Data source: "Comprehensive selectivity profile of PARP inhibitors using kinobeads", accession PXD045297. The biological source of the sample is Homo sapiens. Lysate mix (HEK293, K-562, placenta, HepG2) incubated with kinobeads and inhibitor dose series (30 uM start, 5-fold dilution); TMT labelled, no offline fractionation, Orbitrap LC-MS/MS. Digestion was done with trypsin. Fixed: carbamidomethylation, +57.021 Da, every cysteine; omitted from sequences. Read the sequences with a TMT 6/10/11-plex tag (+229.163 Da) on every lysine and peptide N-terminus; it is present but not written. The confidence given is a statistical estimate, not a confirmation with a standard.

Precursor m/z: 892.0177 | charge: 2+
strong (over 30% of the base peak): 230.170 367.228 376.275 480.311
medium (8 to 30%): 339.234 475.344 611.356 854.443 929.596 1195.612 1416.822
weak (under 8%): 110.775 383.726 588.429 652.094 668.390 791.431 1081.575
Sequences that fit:
* HLMGADLNNIVK (99%)
Theoretical neutral mass: 1782.0228 Da
Backbone bonds with an ion: 8 of 11
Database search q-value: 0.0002
Species: Homo sapiens
Observed mass: 1782.021 Da
What each peak is: tag ion 230.170, a1 339.234, b1 367.228, y1 376.275, y2 475.344, b2 480.311, y3 588.429, b3 611.356, b6 854.443, y6 929.596, b8 1081.575, b9 1195.612, y11 1416.822